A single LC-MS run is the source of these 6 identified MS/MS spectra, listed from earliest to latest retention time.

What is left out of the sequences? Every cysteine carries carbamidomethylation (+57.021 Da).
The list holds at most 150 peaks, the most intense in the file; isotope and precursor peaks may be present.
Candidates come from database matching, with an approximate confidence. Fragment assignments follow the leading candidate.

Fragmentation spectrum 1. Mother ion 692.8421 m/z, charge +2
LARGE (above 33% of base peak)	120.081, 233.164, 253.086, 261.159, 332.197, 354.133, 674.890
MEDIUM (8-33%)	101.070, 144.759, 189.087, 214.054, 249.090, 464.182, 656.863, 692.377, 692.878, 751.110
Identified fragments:
mz,ion
253.09,y2 +M[+15.9949]S
354.13,y3 +T
261.16,b2 +LF
332.20,b3 +A
189.09,y2-CH4SO
464.18,y4-H2O
233.16,a2
249.09,internal TM[+15.9949]
101.07,imm. Q
120.08,imm. F
Ranking:
1) LFALGTSNVQTM[+15.9949]S [very likely, 85%]
2) none of these [long shot, 15%]

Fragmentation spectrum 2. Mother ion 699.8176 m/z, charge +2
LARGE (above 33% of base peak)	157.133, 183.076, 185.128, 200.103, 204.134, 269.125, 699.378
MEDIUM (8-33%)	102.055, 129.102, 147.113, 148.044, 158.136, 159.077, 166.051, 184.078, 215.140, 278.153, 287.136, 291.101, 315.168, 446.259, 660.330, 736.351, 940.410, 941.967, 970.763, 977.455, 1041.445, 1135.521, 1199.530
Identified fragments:
mz,ion
147.11,y1 +K
278.15,y2 +M
940.41,y8
1041.45,y9 +T
1199.53,y11 +SA
200.10,b2 +AQ
287.14,b3 +S
129.10,y1-H2O
977.46,y9-CH4SO
1135.52,y11-CH4SO
183.08,b2-NH3
269.13,b3-H2O
159.08,internal SA
184.08,b2-NH3+i
Ranking:
1) AQSATTDAM[+15.9949]DIMK [very likely, 95%]

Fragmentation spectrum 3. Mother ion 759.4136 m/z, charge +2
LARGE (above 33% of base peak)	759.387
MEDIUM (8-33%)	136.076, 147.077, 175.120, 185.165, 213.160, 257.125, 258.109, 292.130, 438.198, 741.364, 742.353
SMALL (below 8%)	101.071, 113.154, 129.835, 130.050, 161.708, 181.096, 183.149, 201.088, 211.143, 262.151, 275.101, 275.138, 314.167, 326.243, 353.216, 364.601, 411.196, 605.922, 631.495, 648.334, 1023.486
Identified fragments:
mz,ion
147.08,y1 +Q
275.14,y2 +Q
438.20,y3 +Y
648.33,y5 +PI
213.16,b2 +IV
326.24,b3 +L
130.05,y1-NH3
257.13,y2-H2O
258.11,y2-NH3
185.17,a2
183.15,internal PI-CO
201.09,internal AE
211.14,internal PI
292.13,internal YQ
101.07,imm. Q
136.08,imm. Y
Ranking:
1) IVLAESVSAPIYQQ [very likely, 90%]

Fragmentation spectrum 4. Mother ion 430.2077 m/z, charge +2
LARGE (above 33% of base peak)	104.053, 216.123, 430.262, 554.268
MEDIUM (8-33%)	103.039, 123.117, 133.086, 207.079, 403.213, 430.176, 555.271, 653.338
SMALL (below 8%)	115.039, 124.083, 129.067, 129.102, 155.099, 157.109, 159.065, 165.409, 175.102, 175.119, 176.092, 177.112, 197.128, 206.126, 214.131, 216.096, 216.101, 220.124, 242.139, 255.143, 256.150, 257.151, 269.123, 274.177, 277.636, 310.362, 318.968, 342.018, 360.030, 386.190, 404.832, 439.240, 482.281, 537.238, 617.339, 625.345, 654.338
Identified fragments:
mz,ion
207.08,y2 +MG
214.13,b2 +RG
439.24,b4 +PQ
220.12,b4²⁺
554.27,b5 +D
277.64,b5²⁺
653.34,b6 +V
537.24,b5-NH3
269.12,b5-NH3²⁺
625.35,a6
104.05,imm. M
555.27,b5+i
654.34,b6+i
Ranking:
1) RGPQDVMG [very likely, 85%]
2) none of these [long shot, 15%]

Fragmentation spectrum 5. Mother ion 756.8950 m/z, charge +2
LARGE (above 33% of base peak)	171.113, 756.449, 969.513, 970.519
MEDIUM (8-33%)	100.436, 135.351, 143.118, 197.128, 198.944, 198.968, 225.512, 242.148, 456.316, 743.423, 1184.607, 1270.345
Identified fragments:
mz,ion
743.42,y7
969.51,y9 +PE
1184.61,y11 +SQ
171.11,b2 +AV
242.15,b3 +A
143.12,a2
197.13,internal PV
970.52,y9+i
Ranking:
1) AVASSQPEPVVAMAR [very likely, 90%]

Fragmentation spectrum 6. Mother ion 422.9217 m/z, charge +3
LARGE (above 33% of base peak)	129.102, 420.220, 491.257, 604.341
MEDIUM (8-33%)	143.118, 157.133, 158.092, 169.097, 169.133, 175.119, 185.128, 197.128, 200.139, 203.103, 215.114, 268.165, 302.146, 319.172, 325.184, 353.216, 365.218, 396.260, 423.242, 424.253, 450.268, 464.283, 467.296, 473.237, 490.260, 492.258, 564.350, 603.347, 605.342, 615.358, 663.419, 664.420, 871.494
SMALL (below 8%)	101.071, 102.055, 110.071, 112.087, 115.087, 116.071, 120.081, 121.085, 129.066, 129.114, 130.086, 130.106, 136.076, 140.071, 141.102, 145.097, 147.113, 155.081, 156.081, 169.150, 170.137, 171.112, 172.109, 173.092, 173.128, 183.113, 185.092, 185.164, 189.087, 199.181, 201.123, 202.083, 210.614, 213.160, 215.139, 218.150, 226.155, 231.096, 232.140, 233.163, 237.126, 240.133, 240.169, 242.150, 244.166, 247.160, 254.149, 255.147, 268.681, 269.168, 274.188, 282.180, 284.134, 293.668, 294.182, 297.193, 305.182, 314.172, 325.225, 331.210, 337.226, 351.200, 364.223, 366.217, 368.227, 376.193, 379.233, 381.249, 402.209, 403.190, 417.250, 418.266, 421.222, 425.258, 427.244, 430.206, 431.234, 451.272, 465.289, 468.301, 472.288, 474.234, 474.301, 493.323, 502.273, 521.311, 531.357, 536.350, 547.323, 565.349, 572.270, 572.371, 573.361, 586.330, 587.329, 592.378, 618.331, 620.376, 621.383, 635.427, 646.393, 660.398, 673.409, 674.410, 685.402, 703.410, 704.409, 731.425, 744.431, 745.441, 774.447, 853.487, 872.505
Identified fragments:
mz,ion
175.12,y1 +R
232.14,y2 +G
319.17,y3 +S
420.22,y4 +T
210.61,y4²⁺
491.26,y5 +A
604.34,y6 +I
703.41,y7 +V
774.45,y8 +A
871.49,y9 +P
200.14,b2 +AK
297.19,b3 +P
396.26,b4 +V
247.16,b5²⁺ +P
564.35,b6 +A
663.42,b7 +V
158.09,y1-NH3
215.11,y2-NH3
302.15,y3-NH3
402.21,y4-H2O
403.19,y4-NH3
474.23,y5-NH3
237.13,y5-H2O²⁺
586.33,y6-H2O
293.67,y6-H2O²⁺
685.40,y7-H2O
853.49,y9-H2O
427.24,y9-H2O²⁺
183.11,b2-NH3
379.23,b4-NH3
547.32,b6-NH3
646.39,b7-NH3
635.43,a7
417.25,p-NH3³⁺
141.10,internal PA-CO
143.12,internal AV-CO
145.10,internal AT-CO
155.08,internal AT-H2O
157.13,internal IA-CO
169.10,internal PA
169.13,internal PV-CO
171.11,internal AV
173.09,internal AT
185.13,internal IA
185.16,internal VI-CO
189.09,internal TS
197.13,internal PV
213.16,internal VI
226.16,internal KP
268.17,internal VPA
294.18,internal PVP
325.23,internal KPV
365.22,internal PVPA
381.25,internal PAVI
464.28,internal PVPAV
112.09,imm. R-NH3
129.11,imm. R
170.14,internal PV-CO+i
269.17,internal VPA+i
421.22,y4+i
465.29,internal PVPAV+i
492.26,y5+i
565.35,b6+i
587.33,y6-H2O+i
605.34,y6+i
664.42,b7+i
704.41,y7+i
872.51,y9+i
Ranking:
1) AKPVPAVIATSGR [very likely, 95%]

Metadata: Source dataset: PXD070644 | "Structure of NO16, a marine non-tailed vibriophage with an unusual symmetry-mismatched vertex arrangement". Species in the dataset: Vibrio anguillarum and Elsinorevirus NO16. The protease used was trypsin. MS2 spectra: HCD, acquired on Orbitrap Exploris 240.